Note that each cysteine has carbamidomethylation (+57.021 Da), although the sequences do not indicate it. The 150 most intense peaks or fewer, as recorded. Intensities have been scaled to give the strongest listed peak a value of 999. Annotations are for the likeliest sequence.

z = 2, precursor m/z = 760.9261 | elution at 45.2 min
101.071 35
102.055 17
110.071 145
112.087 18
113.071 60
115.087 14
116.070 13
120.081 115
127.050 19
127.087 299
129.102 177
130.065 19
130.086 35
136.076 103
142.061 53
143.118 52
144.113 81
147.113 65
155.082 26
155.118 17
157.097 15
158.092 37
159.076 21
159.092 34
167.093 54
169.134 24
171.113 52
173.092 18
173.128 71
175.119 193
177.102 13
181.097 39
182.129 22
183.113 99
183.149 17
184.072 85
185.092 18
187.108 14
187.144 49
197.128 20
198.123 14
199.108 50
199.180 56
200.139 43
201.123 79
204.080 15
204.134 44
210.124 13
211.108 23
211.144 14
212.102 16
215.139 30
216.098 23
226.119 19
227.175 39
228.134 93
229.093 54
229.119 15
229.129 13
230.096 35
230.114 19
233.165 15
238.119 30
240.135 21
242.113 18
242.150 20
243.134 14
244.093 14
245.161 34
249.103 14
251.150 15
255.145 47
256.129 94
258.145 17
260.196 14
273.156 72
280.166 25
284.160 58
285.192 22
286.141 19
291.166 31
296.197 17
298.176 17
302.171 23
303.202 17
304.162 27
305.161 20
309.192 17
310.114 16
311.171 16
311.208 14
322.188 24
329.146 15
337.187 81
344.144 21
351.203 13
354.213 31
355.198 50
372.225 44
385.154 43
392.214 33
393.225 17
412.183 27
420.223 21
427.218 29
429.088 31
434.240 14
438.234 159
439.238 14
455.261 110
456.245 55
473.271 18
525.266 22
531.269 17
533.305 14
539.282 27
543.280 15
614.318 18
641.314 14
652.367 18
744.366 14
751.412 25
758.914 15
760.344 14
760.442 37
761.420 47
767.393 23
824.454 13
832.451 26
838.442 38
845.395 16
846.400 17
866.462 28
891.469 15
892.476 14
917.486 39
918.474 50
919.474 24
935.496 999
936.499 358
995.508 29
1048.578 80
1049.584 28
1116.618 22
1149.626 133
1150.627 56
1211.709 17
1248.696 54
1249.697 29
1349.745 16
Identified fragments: imm. R-NH3 112.087, imm. F 120.081, a1 144.113, internal-PS-CO 157.097, y1-NH3 158.092, internal-TV-CO 173.128, y1 175.119, internal-TV-H2O 183.113, internal-IP-CO 183.149, internal-PS 185.092, internal-TI-CO 187.144, internal-TI-H2O 197.128, internal-TV 201.123, internal-IP 211.144, internal-TI 215.139, internal-PSG 242.113, a2 245.161, b2-H2O 255.145, b2-NH3 256.129, b2 273.156, internal-IPS-H2O 280.166, internal-TVT-H2O 284.160, internal-IPS 298.176, internal-TVT 302.171, y2-NH3 305.161, y2 322.188, internal-PSGS 329.146, b3-H2O 354.213, b3-NH3 355.198, b3 372.225, y3 393.225, b4-H2O 455.261, b4-NH3 456.245, b4 473.271, internal-PSGSTL 543.280, y7 751.412, y8 838.442, y9-H2O 917.486, y9-NH3 918.474, y9-NH3 M+1 919.474, y9 935.496, y9 M+1 936.499, y10 1048.578, y10 M+1 1049.584, y11 1149.626, y11 M+1 1150.627, y12 1248.696, y12 M+1 1249.697, y13 1349.745
What it could be:
- [Carbamyl]-KTVTIPSGSTLAFR, probability 0.99
Modifications: carbamylation on the N-terminus
Precursor error: +1.2 ppm
Protein match: Gasdermin-D (GSDMD, P57764)
Organism: Homo sapiens
Order not shown by the fragments: G8-L11

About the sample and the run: Biological source: Homo sapiens. Experimental condition: clinical group: histologically normal; time: adult; material: CD4+ T cells; extract: SDS-PAGE gel protein fractionation; method: gel fractionation, LTQ Orbitrap Velos; fraction: 27. The protease here was trypsin. Dissociation method: HCD.